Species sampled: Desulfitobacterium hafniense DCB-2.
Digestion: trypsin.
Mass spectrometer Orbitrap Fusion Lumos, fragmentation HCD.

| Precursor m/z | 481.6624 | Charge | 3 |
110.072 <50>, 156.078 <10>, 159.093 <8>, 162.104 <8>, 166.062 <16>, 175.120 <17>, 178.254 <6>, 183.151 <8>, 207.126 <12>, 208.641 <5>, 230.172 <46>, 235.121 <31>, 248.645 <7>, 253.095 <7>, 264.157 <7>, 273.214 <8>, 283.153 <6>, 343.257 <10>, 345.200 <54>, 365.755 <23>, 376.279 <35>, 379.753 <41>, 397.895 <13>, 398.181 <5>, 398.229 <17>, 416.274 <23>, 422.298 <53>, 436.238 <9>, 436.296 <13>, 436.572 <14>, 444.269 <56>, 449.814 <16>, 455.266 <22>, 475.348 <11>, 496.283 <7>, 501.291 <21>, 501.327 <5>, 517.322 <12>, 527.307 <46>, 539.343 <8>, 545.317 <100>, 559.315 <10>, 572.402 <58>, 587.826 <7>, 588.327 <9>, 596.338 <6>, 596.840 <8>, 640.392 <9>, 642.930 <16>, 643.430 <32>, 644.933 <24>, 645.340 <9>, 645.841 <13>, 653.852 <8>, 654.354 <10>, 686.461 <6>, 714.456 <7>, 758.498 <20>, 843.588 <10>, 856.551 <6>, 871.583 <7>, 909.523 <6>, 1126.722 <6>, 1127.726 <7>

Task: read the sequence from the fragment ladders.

A neutral mass of 1441.965 Da follows from the precursor at m/z 481.6624 with charge 3+.

Reading the y ions from the C-terminus, with water plus a proton (19.018) as the start:
y1 376.279: +357.261 = K(+229.16)
y2 475.348: +99.069 = V
y3 572.402: +97.054 = P
y? 856.551: +284.149 = a gap consistent with Q + R
The whole peptide (MH+) lies 586.42 above the last y ion, matching K(+229.16) with the terminal +229.16

b ladder, starting at 1.007 for a proton, read from the N-terminus:
b? 758.498: +757.491 = a stretch of undetermined residues
b? 871.583: +113.085 = L/I
MH+ - H2O - last b ion: 553.38 = a stretch of undetermined residues

b 758.498 plus y 856.551 differs from the neutral mass plus two protons by 171.07 = a gap consistent with G + N

Result: [TMT6plex]-K[TMT6plex][171.07 Da]LPVK[TMT6plex], incomplete where a mass is shown. L is written for L/I.

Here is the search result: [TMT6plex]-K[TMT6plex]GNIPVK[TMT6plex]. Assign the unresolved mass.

171.07: GN, 171.064 by calculation
Its calculated mass is 1441.959 Da, and the precursor gives 1441.965.

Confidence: secure, 98%
Interpreted peaks:
  572.402 y3
  230.172 whole tag
  379.753 b3++
  376.279 y1
  758.498 b3
  436.296 b4++
  475.348 y2
  843.588 a4
  871.583 b4
  856.551 y6